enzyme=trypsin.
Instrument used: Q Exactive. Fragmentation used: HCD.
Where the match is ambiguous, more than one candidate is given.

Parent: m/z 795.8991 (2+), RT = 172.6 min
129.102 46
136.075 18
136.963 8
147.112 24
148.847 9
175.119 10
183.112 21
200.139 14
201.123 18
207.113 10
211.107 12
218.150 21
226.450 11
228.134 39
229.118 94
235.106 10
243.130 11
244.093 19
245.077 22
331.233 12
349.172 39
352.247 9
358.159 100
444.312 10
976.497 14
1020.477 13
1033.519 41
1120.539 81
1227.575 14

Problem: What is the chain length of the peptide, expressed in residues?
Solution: 15 residues in total.

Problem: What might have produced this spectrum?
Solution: IDELSGSDDSQLLAK
Probability correct: 0.99

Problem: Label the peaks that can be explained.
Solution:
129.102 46 y1-H2O
136.075 18 n/a
136.963 8 n/a
147.112 24 y1
148.847 9 n/a
175.119 10 n/a
183.112 21 n/a
200.139 14 y2-H2O
201.123 18 a2
207.113 10 n/a
211.107 12 b2-H2O
218.150 21 y2
226.450 11 n/a
228.134 39 n/a
229.118 94 b2
235.106 10 n/a
243.130 11 n/a
244.093 19 n/a
245.077 22 int(DE)
331.233 12 y3
349.172 39 n/a
352.247 9 n/a
358.159 100 b3
444.312 10 y4
976.497 14 y9
1020.477 13 n/a
1033.519 41 y10
1120.539 81 y11
1227.575 14 n/a

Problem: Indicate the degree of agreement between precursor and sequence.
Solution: That is an error of +3.3 ppm, since the calculated m/z is 795.8965.

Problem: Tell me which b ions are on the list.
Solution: b2 and b3.

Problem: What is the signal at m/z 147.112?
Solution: The peak at m/z 147.112 is y1: the last residue (K), charge 1+.

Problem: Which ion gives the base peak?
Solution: Ion b3 is the peak at m/z 358.159: the first 3 residues (IDE), charge 1+.